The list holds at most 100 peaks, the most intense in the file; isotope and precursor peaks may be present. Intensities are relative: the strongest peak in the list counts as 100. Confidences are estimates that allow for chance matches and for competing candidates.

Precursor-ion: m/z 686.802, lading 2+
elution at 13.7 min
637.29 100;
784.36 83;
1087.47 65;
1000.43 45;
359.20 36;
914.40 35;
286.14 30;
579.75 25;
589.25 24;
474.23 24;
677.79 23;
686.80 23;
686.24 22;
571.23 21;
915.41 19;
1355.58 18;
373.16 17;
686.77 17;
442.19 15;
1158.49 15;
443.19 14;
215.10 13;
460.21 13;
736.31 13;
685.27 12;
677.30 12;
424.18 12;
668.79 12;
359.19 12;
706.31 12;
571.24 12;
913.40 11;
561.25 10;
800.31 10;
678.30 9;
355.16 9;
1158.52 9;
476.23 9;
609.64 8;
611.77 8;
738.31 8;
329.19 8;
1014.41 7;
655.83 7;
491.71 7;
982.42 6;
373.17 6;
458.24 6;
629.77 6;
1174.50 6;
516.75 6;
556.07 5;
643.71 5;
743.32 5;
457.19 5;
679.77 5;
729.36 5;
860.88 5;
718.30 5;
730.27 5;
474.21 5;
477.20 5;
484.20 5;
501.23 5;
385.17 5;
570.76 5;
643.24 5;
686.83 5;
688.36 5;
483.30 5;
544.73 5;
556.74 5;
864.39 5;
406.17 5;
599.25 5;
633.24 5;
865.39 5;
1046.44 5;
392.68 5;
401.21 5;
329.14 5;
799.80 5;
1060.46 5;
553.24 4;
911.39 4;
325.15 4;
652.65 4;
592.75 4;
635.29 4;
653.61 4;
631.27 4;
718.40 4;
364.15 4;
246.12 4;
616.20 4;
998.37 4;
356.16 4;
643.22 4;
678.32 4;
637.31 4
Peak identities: 359.20 [y3]; 474.23 [y4]; 637.29 [y5]; 784.36 [y6]; 392.68 [y6++]; 913.40 [y7]; 1000.43 [y8]; 1087.47 [y9]; 1158.52 [y10]; 579.75 [y10++]; 215.10 [b2]; 286.14 [b3]; 373.17 [b4]; 460.21 [b5]; 589.25 [b6]; 736.31 [b7]; 1014.41 [b9]; 982.42 [y8-H2O]; 491.71 [y8-H2O++]; 570.76 [y10-H2O++]; 571.24 [y10-NH3++]; 355.16 [b4-H2O]; 442.19 [b5-H2O]; 571.23 [b6-H2O]; 718.30 [b7-H2O]; 561.25 [a6]; 677.79 [prec-H2O++]
Ranked matches: {"DVASSEFYDPSR": "99%"}
Modifications: none
Formula: C59H85N15O23
Explained intensity: 53%
Bond coverage: 8 of 11
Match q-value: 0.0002
Taxon: Akkermansia muciniphila
Observed mass: 1371.589 Da
Specificity: one end was not made by the enzyme
Stretches of unproven order: D1-V2, P10-R12

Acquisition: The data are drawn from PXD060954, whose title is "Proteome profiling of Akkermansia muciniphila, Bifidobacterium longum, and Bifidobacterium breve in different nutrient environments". The sample is from Akkermansia muciniphila ATCC BAA-835. Conditions of this sample: strain: ATCC BAA-835; treatment: monoculture; medium: BHI base medium; material: cell pellet; time: 24 h. Peptides were produced with trypsin as the protease. Acquisition was done on timsTOF Pro.